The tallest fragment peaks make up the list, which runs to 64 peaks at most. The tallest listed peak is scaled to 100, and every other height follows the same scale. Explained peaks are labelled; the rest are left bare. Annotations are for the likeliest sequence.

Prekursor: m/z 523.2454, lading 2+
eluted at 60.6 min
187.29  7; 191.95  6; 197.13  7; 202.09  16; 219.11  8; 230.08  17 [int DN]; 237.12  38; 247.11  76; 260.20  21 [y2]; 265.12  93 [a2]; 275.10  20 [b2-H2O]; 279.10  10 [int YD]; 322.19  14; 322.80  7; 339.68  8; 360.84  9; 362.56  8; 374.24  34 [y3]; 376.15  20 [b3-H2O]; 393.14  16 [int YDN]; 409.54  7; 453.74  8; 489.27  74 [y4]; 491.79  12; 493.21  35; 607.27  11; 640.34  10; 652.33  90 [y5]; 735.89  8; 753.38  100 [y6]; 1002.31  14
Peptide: EYTYDNLK (99%)
Molecular formula: C47H68N10O17
Intensity explained: 62%
Backbone bonds with an ion: 5 of 7
From protein: Phosphoglucomutase/phosphomannomutase family protein (CT0279, Q8KFP3)
Position in protein: 17-24
Stretches of unproven order: E1-Y2, L7-K8

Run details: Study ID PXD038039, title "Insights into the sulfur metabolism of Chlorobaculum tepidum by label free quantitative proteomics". The material is from Chlorobaculum tepidum TLS. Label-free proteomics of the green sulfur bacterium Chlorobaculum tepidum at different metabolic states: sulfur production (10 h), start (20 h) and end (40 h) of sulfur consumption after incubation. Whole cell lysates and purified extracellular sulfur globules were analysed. The sample: material: whole cell lysate; time: 40 hours post incubation. Digest: trypsin. Acquired with HCD fragmentation.